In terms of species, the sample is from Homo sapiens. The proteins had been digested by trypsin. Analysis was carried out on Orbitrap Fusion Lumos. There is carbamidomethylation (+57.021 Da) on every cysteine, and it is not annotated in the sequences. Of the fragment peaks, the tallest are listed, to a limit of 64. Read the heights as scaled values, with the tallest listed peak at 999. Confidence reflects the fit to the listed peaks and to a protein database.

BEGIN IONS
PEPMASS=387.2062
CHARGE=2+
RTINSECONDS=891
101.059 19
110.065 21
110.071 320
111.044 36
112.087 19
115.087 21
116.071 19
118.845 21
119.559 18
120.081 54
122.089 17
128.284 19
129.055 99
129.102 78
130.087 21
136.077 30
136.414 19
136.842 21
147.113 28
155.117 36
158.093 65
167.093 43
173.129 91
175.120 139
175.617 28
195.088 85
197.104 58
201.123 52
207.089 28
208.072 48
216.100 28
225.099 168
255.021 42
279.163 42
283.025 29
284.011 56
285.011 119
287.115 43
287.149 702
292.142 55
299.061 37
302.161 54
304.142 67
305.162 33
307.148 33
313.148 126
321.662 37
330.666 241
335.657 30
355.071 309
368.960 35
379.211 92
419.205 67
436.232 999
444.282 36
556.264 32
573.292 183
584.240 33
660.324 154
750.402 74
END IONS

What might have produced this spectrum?
LSHGGFR
Reliability: near certain

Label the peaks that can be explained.
* 110.07 = Imm-H
* 112.09 = Imm-R-NH3
* 120.08 = Imm-F
* 158.09 = y1-NH3
* 167.09 = int. HG-CO
* 173.13 = a2
* 175.12 = y1
* 195.09 = int. HG
* 197.10 = int. SH-CO
* 201.12 = b2
* 207.09 = int. SH-H2O
* 225.10 = int. SH
* 287.15 = y5++
* 305.16 = y2-NH3
* 321.66 = y6-H2O++
* 330.67 = y6++
* 379.21 = y3
* 419.21 = y4-NH3
* 436.23 = y4
* 556.26 = y5-NH3
* 573.29 = y5
* 660.32 = y6

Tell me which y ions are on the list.
y1, y3, y4, y5 and y6.

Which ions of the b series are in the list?
b2.

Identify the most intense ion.
m/z 436.232 is labelled y4, which refers to the last 4 residues (GGFR), charge 1+.